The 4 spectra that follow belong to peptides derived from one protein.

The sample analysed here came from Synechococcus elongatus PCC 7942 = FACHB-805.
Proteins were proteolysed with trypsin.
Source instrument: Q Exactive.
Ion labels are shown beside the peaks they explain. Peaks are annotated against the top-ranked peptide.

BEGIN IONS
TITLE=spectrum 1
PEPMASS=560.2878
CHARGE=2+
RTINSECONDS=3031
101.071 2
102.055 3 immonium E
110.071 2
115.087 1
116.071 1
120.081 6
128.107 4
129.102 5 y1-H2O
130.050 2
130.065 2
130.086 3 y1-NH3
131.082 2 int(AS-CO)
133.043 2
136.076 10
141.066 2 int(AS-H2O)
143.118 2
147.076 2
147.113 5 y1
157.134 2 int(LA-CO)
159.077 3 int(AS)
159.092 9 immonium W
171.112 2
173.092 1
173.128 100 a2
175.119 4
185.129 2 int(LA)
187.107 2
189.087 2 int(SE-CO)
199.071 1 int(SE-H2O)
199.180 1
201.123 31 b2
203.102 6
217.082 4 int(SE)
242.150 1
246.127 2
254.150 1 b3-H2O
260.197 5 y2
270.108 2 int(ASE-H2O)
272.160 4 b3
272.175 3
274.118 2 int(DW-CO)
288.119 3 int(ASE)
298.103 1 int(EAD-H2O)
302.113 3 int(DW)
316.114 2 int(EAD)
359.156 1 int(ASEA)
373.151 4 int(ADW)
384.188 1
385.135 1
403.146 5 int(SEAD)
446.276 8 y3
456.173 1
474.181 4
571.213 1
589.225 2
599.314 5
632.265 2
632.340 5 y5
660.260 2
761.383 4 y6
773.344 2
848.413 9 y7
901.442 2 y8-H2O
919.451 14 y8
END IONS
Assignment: SLASEADWLK (very strong)

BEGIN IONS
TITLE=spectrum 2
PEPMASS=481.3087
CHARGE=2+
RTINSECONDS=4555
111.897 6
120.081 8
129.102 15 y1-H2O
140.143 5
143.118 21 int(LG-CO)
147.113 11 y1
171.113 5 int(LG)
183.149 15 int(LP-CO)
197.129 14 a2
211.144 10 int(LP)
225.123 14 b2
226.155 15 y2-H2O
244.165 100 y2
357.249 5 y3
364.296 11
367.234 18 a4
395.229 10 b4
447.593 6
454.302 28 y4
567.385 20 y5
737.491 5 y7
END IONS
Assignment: (-17.03)-QLGLLPLPK (very strong)

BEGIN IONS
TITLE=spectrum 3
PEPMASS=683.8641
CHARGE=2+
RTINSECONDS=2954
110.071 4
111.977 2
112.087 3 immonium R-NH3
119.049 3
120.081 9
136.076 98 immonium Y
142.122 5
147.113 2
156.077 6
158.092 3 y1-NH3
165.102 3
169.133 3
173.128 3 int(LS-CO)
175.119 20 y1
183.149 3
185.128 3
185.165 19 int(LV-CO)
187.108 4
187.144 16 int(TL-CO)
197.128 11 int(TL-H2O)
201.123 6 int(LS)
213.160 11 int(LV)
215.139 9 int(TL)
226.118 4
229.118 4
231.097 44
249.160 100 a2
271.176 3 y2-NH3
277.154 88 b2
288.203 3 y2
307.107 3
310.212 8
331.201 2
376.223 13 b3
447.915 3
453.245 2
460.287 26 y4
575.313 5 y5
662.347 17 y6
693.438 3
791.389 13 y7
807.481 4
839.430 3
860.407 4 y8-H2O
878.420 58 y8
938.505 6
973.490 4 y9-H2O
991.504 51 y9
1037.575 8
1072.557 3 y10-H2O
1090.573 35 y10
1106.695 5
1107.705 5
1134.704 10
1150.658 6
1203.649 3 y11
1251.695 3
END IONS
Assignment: YLVLSESDATLR (very strong)

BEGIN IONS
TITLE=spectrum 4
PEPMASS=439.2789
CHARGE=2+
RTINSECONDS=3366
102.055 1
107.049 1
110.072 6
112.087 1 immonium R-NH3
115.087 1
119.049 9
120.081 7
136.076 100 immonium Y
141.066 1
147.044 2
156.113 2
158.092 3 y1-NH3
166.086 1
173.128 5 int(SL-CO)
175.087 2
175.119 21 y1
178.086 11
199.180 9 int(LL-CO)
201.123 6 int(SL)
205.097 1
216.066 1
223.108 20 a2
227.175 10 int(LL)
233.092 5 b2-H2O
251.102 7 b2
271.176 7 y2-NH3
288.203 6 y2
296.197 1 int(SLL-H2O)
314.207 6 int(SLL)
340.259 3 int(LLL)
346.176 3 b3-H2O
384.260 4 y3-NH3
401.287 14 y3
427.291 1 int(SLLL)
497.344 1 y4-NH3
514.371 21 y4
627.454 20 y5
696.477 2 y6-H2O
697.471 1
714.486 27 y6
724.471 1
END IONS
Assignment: YSLLLLR (very strong)

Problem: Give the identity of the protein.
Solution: DUF3352 domain-containing protein (Synpcc7942_0687, Q31QF0).

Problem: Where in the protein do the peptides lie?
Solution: SLASEADWLK (86-95), YSLLLLR (177-183), YLVLSESDATLR (186-197), QLGLLPLPK (483-491).

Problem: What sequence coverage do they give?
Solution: 38 of 539 residues; coverage 7%.